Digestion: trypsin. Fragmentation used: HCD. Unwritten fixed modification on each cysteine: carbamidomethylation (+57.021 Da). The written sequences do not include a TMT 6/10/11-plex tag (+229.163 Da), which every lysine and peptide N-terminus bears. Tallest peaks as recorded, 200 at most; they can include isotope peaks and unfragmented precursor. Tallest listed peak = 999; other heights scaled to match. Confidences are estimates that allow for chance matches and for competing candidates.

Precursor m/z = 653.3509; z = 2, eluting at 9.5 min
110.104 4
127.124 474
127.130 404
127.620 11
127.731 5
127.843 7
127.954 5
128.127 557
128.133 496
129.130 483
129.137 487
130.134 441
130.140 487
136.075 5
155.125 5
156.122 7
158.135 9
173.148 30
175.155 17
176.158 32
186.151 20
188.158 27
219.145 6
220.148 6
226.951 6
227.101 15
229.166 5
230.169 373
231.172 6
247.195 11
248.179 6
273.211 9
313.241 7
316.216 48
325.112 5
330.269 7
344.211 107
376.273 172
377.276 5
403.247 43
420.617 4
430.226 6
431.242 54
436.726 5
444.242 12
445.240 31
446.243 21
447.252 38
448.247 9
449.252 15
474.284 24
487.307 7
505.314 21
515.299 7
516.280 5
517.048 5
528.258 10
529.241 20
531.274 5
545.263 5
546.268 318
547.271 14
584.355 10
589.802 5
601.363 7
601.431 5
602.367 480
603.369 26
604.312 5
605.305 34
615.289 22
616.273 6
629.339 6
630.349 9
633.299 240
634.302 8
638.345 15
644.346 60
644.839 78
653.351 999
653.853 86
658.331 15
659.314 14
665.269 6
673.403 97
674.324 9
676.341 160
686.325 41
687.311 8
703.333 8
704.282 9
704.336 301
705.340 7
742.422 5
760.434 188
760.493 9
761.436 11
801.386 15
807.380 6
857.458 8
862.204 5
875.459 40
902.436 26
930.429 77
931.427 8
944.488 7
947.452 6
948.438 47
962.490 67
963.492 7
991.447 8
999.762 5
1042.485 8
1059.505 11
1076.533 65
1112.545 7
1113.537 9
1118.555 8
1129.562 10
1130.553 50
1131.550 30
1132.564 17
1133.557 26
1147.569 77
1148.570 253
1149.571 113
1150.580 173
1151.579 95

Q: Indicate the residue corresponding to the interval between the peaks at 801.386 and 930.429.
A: For a gap of 129.043, the match is glutamate (E), with residue mass 129.043.

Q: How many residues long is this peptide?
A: 8 amino acid residues.

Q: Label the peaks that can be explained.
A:
376.273	y1+
505.314	y2+
602.367	y3+
673.403	y4+
760.434	y5+
875.459	y6+
962.490	y7+
344.211	b1+
431.242	b2+
546.268	b3+
633.299	b4+
704.336	b5+
801.386	b6+
930.429	b7+
487.307	y2-H2O+
584.355	y3-H2O+
742.422	y5-H2O+
857.458	y6-H2O+
944.488	y7-H2O+
528.258	b3-H2O+
529.241	b3-NH3+
615.289	b4-H2O+
616.273	b4-NH3+
686.325	b5-H2O+
687.311	b5-NH3+
316.216	a1+
403.247	a2+
605.305	a4+
676.341	a5+
902.436	a7+
644.346	p-H2O++
644.839	p-NH3++
653.351	p++
227.101	PE internal
230.169	intact tag
127.124	tag reporter
127.130	tag reporter
128.127	tag reporter
128.133	tag reporter
129.130	tag reporter
129.137	tag reporter
130.134	tag reporter
130.140	tag reporter
231.172	intact tag 13C
377.276	y1+ 13C
547.271	b3+ 13C
603.369	y3+ 13C
634.302	b4+ 13C
653.853	p++ 13C
705.340	b5+ 13C
761.436	y5+ 13C
931.427	b7+ 13C
963.492	y7+ 13C

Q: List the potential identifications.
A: NSDSAPEK
Probability correct: 99%

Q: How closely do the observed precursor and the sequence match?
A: Theoretical m/z = 653.3562, thus error = -8.1 ppm.

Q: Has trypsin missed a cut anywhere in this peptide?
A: It has none.

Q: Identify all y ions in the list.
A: y1, y2, y3, y4, y5, y6 and y7.

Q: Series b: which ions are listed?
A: b1, b2, b3, b4, b5, b6 and b7.